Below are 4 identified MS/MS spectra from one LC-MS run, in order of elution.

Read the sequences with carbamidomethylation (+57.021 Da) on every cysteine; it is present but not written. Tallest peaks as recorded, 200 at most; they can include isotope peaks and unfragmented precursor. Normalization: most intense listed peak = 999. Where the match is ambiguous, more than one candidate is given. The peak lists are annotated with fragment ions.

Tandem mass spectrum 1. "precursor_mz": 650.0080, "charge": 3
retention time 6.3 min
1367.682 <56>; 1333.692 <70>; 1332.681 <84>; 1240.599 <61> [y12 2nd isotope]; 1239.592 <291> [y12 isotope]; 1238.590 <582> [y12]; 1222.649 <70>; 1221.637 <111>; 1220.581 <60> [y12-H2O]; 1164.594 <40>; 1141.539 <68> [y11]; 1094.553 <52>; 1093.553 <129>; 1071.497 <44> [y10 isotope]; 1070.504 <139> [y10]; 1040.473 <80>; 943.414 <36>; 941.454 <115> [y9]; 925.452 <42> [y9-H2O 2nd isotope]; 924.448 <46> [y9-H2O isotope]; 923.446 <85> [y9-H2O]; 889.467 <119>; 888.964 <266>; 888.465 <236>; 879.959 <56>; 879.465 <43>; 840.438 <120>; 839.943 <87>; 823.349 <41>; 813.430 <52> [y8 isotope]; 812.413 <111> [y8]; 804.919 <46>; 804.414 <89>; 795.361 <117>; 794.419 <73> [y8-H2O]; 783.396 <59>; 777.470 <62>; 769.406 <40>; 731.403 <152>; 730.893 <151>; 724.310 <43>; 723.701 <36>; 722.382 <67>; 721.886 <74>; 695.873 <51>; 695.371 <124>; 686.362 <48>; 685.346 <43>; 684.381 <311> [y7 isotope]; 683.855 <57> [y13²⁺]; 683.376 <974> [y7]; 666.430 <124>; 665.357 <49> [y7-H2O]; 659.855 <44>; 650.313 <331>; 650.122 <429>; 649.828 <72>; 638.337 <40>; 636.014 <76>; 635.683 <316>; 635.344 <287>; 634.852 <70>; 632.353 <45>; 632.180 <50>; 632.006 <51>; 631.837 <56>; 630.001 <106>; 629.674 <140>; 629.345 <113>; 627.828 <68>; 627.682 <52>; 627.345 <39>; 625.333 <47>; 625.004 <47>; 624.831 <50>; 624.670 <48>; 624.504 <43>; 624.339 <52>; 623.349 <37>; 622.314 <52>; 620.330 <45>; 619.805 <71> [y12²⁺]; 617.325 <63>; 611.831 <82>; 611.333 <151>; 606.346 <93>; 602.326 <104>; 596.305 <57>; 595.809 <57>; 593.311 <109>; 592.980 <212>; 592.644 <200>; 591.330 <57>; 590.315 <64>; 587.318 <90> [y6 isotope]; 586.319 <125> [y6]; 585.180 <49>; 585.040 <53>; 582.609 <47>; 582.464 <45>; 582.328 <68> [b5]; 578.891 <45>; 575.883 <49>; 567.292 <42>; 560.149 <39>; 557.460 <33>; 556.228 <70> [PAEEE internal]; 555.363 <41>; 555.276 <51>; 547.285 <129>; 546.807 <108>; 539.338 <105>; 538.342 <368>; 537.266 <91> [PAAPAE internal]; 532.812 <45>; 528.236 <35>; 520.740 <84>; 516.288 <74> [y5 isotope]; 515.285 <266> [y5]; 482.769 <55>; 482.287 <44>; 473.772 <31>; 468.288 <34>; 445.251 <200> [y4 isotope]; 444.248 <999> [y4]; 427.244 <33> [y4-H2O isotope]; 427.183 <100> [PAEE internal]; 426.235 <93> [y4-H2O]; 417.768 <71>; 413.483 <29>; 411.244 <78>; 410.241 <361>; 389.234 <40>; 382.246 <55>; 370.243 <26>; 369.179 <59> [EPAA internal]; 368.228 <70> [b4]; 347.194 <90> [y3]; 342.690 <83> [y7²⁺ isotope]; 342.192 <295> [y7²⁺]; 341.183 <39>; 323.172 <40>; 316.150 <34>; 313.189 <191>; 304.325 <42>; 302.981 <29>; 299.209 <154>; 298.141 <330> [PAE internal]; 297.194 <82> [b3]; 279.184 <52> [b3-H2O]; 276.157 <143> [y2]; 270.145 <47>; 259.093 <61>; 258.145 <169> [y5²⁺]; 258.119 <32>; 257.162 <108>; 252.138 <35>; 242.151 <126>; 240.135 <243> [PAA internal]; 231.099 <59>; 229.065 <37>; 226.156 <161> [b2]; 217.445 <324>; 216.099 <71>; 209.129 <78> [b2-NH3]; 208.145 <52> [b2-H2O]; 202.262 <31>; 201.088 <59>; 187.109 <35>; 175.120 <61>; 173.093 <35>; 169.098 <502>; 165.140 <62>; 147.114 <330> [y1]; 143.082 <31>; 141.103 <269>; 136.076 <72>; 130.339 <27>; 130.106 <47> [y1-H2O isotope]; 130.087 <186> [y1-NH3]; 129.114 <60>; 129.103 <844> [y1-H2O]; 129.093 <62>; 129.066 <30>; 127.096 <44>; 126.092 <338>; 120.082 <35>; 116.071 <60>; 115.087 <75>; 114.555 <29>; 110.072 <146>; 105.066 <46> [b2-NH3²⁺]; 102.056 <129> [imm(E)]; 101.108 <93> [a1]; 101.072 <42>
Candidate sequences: {"KPAAK[Malonyl]KPAEEEPAAPAEK": "90%", "KPAAKK[Malonyl]PAEEEPAAPAEK": "5%"}
The doubt is over which residue is modified.
Monoisotopic mass: 1946.9949 Da

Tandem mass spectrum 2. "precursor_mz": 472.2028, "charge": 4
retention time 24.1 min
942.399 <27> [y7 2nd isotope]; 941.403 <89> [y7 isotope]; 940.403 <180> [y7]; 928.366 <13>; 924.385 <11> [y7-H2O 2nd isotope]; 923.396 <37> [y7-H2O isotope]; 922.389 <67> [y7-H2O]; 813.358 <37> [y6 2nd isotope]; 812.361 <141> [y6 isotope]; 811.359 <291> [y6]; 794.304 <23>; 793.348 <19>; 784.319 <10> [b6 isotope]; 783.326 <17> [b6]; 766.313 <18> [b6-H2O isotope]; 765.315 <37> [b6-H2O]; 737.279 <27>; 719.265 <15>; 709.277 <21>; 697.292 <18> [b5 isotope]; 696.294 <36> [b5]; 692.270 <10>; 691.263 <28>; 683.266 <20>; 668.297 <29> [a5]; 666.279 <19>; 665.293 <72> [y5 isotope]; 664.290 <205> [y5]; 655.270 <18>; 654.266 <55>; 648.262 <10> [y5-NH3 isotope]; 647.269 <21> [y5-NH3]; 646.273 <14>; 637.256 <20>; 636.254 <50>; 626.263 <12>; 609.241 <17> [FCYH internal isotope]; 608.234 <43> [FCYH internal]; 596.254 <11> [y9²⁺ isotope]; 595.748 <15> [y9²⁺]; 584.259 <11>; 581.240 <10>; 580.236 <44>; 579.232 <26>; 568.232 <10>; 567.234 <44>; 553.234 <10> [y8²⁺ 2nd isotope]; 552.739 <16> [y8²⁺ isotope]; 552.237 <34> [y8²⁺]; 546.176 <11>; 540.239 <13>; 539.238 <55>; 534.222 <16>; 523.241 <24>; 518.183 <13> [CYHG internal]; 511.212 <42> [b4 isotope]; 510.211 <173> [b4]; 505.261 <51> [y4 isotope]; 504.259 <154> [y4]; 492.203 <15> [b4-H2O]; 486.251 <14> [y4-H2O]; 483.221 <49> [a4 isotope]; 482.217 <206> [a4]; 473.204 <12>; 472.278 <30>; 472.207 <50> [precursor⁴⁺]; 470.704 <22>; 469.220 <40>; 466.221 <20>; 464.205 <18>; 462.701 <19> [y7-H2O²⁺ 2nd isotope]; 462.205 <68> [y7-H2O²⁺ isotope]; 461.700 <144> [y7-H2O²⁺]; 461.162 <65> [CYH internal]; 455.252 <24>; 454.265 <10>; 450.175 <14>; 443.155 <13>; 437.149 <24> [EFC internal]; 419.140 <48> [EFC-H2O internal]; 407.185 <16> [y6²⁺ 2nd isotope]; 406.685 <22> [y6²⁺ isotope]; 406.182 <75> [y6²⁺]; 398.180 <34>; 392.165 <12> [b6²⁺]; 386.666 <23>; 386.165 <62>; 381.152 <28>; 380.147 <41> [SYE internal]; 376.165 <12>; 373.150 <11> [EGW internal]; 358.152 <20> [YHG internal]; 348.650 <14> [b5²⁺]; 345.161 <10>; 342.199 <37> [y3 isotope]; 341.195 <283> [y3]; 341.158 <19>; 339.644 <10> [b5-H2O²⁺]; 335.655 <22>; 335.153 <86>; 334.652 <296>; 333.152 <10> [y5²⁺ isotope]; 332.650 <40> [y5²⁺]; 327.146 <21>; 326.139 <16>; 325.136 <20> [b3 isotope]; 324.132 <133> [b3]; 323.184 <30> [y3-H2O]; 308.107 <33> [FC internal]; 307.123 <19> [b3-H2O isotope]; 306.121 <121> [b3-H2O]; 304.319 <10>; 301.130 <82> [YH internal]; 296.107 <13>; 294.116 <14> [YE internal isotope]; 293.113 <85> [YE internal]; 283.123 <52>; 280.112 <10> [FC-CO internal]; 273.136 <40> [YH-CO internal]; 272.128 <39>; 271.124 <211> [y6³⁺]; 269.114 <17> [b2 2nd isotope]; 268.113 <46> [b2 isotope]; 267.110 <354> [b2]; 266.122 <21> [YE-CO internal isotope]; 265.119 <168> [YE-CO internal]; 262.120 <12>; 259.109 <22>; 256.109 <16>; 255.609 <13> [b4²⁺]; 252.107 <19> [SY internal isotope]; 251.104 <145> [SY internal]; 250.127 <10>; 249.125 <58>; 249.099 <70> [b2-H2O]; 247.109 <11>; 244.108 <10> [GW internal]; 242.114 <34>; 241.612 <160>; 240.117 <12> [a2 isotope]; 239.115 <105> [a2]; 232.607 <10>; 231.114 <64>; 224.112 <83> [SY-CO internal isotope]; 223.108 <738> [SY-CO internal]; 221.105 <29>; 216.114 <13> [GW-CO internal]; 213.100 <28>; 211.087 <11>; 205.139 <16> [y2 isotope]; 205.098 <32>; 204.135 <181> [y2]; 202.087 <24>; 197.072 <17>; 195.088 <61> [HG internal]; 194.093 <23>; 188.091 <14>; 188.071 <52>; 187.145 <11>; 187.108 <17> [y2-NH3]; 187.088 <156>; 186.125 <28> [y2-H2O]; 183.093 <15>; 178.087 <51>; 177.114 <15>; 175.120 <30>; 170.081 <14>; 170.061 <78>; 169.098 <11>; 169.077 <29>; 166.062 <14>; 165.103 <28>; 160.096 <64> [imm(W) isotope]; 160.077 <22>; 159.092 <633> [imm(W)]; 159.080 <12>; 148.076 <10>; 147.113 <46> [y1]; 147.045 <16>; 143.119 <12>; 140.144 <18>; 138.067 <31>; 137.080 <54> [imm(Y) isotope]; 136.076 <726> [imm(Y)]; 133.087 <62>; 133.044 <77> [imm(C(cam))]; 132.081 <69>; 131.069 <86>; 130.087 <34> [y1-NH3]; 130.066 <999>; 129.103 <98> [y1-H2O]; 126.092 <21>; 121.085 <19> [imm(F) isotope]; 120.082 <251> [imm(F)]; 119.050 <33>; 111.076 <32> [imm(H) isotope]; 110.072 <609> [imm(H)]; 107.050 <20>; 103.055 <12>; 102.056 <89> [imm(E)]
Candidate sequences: {"HEGWWSYEFCYHGK": "99%"}
Monoisotopic mass: 1884.7678 Da
Organism: Zea mays

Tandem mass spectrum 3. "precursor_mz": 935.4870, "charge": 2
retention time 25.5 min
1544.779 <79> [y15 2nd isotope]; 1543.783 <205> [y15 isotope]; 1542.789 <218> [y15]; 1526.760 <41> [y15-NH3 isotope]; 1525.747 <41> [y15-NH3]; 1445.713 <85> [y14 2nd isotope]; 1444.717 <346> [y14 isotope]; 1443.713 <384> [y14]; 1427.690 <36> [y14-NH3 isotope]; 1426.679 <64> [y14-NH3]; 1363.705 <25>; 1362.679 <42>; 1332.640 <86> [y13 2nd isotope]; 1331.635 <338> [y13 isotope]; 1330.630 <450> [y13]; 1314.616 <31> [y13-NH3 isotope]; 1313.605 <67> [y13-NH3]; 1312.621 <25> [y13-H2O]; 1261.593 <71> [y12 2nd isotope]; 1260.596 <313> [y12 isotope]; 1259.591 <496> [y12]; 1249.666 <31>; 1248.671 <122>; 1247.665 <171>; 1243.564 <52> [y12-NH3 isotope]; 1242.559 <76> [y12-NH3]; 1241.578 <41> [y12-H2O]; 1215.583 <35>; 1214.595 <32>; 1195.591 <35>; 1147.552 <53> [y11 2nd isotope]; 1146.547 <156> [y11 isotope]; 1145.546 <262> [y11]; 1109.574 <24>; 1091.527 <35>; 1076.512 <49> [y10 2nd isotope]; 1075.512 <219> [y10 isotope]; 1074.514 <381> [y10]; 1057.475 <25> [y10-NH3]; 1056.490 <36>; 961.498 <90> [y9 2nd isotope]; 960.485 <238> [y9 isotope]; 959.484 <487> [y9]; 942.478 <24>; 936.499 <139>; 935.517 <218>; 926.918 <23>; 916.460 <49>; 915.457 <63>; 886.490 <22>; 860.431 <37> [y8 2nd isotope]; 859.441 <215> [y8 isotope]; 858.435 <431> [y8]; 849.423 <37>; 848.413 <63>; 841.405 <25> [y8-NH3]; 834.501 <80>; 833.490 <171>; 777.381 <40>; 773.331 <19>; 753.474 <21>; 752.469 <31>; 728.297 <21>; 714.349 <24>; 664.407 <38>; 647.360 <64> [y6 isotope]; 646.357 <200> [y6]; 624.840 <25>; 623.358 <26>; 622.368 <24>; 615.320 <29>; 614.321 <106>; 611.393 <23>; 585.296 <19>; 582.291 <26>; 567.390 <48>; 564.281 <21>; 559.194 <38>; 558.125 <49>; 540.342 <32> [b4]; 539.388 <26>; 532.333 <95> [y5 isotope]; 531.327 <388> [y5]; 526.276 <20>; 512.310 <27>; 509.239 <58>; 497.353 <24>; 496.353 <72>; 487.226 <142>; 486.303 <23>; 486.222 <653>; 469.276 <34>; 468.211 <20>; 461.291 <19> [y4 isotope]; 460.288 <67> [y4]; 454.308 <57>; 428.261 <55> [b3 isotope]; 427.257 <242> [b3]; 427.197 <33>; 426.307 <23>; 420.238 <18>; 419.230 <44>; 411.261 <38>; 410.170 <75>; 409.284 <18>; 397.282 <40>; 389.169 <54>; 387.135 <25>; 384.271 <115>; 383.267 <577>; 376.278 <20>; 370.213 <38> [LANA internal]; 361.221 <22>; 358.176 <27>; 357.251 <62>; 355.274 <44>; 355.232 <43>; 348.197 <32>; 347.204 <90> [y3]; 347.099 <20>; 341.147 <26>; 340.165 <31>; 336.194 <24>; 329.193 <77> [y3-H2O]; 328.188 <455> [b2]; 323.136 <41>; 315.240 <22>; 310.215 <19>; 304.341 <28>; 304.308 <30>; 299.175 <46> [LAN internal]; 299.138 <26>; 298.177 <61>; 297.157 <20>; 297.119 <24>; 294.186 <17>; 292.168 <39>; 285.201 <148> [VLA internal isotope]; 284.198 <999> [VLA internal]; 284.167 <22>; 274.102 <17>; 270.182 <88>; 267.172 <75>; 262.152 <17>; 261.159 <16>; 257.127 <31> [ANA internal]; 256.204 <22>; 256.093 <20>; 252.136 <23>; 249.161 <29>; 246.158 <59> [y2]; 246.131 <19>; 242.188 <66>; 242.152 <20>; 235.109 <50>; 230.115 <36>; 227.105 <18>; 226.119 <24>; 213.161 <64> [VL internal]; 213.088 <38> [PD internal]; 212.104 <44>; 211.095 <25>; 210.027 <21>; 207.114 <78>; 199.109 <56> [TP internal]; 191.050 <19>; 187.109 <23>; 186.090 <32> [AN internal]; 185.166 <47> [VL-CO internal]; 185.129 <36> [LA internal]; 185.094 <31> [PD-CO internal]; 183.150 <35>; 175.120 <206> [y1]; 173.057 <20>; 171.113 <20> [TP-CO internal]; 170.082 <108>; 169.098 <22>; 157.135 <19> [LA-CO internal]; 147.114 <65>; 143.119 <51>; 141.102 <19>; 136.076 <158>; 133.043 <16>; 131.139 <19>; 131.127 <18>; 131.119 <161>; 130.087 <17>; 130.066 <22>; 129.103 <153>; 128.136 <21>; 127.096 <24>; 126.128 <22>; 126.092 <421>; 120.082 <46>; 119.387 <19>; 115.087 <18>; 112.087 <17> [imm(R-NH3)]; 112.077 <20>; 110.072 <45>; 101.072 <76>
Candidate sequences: {"LK[Malonyl]VLANADTPDDALTAR": "99%"}
Monoisotopic mass: 1868.9480 Da

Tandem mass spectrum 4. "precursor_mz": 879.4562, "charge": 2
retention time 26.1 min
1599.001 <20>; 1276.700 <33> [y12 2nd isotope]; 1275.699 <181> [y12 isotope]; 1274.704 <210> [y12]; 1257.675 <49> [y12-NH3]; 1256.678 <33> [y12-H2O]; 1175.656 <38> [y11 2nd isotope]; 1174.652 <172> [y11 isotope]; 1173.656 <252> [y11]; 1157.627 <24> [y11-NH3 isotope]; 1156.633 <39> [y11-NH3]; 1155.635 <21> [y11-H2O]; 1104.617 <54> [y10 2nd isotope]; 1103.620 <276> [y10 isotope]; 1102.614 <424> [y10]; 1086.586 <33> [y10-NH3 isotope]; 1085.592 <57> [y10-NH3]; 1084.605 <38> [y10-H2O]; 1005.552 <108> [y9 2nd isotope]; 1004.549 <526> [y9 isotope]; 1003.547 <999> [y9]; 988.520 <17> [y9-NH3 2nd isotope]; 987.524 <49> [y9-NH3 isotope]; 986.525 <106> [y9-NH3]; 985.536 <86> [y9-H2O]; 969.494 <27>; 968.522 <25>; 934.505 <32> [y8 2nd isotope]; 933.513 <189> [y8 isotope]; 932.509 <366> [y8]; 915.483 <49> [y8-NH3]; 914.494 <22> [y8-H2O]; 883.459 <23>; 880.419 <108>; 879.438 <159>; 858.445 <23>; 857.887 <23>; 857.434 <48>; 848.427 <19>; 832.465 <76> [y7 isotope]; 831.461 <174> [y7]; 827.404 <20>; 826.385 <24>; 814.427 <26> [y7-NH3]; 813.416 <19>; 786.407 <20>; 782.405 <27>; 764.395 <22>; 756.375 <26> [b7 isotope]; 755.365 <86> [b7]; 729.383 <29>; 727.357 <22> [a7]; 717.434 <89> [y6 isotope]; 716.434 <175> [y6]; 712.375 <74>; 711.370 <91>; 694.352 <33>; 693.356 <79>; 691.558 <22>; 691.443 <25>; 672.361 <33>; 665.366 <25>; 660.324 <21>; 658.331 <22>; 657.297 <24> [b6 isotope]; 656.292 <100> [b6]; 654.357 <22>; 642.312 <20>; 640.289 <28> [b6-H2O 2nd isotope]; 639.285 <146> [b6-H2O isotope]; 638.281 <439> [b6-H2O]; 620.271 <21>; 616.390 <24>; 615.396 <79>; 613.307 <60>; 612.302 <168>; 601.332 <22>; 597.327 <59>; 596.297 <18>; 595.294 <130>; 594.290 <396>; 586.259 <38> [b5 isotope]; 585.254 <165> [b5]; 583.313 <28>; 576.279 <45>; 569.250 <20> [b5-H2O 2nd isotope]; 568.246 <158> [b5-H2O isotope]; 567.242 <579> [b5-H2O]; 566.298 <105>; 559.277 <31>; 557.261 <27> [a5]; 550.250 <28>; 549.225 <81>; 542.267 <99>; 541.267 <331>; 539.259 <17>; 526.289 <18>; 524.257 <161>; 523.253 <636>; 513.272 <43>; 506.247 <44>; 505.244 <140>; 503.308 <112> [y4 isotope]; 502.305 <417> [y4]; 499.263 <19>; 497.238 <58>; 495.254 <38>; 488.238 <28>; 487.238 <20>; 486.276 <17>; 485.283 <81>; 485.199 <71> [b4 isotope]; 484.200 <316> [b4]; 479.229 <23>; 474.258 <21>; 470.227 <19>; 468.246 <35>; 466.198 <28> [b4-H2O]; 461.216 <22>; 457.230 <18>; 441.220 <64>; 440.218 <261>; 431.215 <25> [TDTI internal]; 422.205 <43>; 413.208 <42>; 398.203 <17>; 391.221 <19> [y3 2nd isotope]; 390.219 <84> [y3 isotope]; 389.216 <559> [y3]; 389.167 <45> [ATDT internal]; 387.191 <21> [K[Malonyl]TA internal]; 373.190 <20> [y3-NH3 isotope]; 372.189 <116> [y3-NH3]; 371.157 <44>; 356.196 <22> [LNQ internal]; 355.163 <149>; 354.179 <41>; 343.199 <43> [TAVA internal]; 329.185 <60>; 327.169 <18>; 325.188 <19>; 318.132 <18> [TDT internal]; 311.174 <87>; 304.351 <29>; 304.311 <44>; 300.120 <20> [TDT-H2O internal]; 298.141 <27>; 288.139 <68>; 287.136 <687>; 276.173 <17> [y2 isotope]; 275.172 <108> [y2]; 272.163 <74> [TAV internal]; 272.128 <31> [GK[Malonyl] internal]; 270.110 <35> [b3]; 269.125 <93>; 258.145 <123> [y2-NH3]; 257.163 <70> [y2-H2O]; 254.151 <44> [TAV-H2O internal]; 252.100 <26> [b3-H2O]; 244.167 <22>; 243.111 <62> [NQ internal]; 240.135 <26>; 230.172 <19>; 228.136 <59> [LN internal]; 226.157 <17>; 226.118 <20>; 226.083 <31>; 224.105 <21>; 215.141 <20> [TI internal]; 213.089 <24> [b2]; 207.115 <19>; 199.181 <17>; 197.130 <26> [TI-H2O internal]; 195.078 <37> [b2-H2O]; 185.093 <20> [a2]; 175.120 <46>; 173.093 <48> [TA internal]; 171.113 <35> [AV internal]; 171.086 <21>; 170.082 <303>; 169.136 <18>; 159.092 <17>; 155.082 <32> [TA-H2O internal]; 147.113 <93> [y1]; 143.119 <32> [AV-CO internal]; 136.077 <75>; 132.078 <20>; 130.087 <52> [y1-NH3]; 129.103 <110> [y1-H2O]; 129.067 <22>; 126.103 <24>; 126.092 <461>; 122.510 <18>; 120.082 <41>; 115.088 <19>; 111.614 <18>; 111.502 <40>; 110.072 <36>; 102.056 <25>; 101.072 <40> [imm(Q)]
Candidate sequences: {"[Gln->pyro-Glu]-QTGK[Malonyl]TAVATDTILNQK": "99%"}
Monoisotopic mass: 1756.8843 Da

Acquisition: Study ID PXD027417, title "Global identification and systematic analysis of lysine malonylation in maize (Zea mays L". Sample source (organism): Zea mays. Experimental condition: strain: Qingnong-11; material: young leaves; time: four-leaf stage; setting: greenhouse, 25 °C; extract: anti-malonyllysine antibody enrichment of tryptic peptides. The protein sample was treated with trypsin for digestion. Fragmentation by HCD; spectra measured on Q Exactive Plus.